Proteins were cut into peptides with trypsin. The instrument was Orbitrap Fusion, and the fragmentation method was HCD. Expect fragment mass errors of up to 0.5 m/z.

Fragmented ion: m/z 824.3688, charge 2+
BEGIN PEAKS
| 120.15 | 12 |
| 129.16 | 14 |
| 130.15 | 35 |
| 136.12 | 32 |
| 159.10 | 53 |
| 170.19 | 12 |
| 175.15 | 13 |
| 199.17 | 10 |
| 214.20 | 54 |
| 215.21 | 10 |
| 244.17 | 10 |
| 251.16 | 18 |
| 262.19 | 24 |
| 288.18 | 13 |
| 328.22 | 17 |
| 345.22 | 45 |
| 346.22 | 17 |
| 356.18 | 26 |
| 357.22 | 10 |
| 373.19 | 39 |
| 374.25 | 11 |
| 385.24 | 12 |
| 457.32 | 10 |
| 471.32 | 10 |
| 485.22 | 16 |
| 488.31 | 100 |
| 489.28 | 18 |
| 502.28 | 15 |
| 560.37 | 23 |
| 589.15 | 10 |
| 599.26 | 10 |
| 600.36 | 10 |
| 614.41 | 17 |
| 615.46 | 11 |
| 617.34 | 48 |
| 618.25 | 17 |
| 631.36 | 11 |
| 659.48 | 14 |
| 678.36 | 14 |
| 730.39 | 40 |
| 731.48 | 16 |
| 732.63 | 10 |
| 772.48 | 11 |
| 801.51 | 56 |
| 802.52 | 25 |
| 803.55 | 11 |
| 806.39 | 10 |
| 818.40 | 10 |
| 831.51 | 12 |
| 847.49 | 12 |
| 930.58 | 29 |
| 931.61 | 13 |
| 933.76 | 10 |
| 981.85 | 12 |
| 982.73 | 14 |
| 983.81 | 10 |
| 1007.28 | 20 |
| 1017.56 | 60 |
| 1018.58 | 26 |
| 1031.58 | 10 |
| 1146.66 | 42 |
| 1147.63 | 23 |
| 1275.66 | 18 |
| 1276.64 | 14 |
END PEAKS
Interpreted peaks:
m/z 175.15: y1
m/z 244.17: y2-H2O
m/z 262.19: y2
m/z 345.22: a2
m/z 373.19: b2
m/z 471.32: y4-NH3
m/z 488.31: y4
m/z 489.28: y4 isotope
m/z 502.28: b3
m/z 600.36: y5-NH3
m/z 617.34: y5
m/z 618.25: y5 isotope
m/z 631.36: b4
m/z 730.39: y6
m/z 731.48: y6 isotope
m/z 801.51: y7
m/z 802.52: y7 isotope
m/z 847.49: b6
m/z 930.58: y8
m/z 931.61: y8 isotope
m/z 1017.56: y9
m/z 1018.58: y9 isotope
m/z 1031.58: b8
m/z 1146.66: y10
m/z 1147.63: y10 isotope
m/z 1275.66: y11
m/z 1276.64: y11 isotope
Possible sequences:
1. WWEESEALEPESR (firm, 99%)
Modified residues: none; Error: +1.1 ppm; Explained intensity: 55%; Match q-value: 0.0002; Precursor neutral mass: 1646.723 Da